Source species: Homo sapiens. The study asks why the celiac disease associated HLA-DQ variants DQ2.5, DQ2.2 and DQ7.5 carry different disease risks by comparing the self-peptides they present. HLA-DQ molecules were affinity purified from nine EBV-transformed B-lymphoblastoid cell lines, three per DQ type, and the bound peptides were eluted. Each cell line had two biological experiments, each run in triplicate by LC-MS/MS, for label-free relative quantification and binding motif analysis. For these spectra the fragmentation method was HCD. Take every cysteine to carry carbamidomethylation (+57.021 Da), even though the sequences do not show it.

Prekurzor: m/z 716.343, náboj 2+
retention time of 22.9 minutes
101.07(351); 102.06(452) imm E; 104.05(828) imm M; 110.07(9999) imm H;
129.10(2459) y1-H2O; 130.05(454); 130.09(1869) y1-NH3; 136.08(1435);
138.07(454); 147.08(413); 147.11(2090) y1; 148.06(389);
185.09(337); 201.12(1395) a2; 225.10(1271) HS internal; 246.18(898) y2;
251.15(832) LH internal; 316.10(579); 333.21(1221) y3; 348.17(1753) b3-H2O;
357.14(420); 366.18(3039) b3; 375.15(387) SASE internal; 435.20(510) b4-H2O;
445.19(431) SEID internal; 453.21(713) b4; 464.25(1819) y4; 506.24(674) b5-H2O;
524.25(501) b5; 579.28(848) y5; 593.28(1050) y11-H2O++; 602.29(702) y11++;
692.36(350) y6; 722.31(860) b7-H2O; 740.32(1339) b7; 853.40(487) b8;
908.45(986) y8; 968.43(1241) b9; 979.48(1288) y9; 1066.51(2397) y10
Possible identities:
- DLHSASEIDMSVK (0.99)
Modifications: none
Formula: C59H98N16O23S
Cleavages seen: 10 of 12